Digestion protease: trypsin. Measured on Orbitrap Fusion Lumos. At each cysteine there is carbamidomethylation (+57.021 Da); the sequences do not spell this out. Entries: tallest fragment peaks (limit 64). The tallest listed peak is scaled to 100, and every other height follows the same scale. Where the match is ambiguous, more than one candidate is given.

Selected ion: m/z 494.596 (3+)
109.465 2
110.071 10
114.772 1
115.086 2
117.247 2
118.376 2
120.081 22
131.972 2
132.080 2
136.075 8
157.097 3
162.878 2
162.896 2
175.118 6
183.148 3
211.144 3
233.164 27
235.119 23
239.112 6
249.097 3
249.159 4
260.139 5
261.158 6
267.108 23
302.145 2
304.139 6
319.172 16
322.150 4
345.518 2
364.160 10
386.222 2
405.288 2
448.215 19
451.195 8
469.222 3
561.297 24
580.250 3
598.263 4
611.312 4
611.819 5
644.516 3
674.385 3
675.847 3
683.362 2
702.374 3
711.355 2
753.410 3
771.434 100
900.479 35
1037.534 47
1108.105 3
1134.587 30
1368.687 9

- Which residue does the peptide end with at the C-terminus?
  Arginine [R].

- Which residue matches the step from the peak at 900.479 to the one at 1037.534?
  Difference 137.055, in line with histidine (H) (residue mass 137.059).

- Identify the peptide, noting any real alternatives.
  IFSPHEPILEGSR
Estimated confidence: 0.99
Alternative assignments: -

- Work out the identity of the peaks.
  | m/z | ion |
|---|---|
| 771.434 | y(7) |
| 1037.534 | y(9) |
| 900.479 | y(8) |
| 1134.587 | y(10) |
| 233.164 | a(2) |
| 561.297 | y(5) |
| 267.108 | HE internal |
| 235.119 | PH internal |
| 120.081 | F immonium |
| 448.215 | y(4) |
| 319.172 | y(3) |
| 110.071 | H immonium |
| 364.160 | PHE internal |
| 1368.687 | y(12) |
| 451.195 | SPHE internal |
| 261.158 | b(2) |
| 304.139 | SPH-H2O internal |
| 175.118 | y(1) |
| 239.112 | HE-CO internal |
| 611.819 | y(11)^2+i |
| 322.150 | SPH internal |
| 611.312 | y(11)^2 |
| 675.847 | y(12)-H2O^2 |
| 183.148 | PI-CO internal |
| 674.385 | y(6) |
| 249.097 | HE-H2O internal |
| 211.144 | PI internal |
| 469.222 | FSPH internal |
| 386.222 | y(7)^2 |
| 302.145 | y(3)-NH3 |

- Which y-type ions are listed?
  y1, y3, y4, y5, y6, y7, y8, y9, y10, y11 and y12.